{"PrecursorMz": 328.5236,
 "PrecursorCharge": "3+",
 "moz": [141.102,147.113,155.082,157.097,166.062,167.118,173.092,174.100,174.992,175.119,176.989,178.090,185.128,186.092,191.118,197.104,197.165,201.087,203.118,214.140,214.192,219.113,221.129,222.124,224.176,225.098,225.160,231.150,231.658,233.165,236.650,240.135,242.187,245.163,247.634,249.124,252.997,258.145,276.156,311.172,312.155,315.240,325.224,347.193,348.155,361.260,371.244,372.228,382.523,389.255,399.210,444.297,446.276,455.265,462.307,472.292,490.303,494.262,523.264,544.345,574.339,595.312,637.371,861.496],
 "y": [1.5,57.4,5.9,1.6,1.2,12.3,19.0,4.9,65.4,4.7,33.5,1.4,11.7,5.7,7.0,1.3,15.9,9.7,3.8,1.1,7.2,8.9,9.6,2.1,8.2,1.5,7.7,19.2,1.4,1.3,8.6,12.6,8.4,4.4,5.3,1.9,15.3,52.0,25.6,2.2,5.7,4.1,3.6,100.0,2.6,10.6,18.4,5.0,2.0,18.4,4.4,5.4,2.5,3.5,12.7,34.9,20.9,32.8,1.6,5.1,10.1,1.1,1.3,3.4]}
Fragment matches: y1+ at 147.11; y2+ at 276.16; y3+ at 347.19; y3++ at 174.10; y4+ at 494.26; y4++ at 247.63; y5+ at 595.31; b2+ at 242.19; b3+ at 389.26; b4+ at 490.30; b5+ at 637.37; y2-H2O+ at 258.15; b2-H2O+ at 224.18; b2-NH3+ at 225.16; b3-H2O+ at 371.24; b3-NH3+ at 372.23; b4-H2O+ at 472.29; b4-H2O++ at 236.65; a2+ at 214.19; a3+ at 361.26; a4+ at 462.31; internal AE-CO at 173.09; internal FA-CO at 191.12; internal AE at 201.09; internal FA at 219.11; internal FT-CO at 221.13; internal FT at 249.12; internal FAE at 348.16
Leading candidate: KIFTFAEK
Match confidence: 0.99
Elemental formula: C48H74N10O12 | Monoisotopic mass: 982.5488 Da | Cleavages seen: 6 of 7 | Taxon: Mus musculus

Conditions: The sample analysed here came from Mus musculus. The digest was prepared with trypsin. Data were collected on Q Exactive HF. Fragment m/z values are singly charged equivalents where a charge could be assigned, and as recorded otherwise.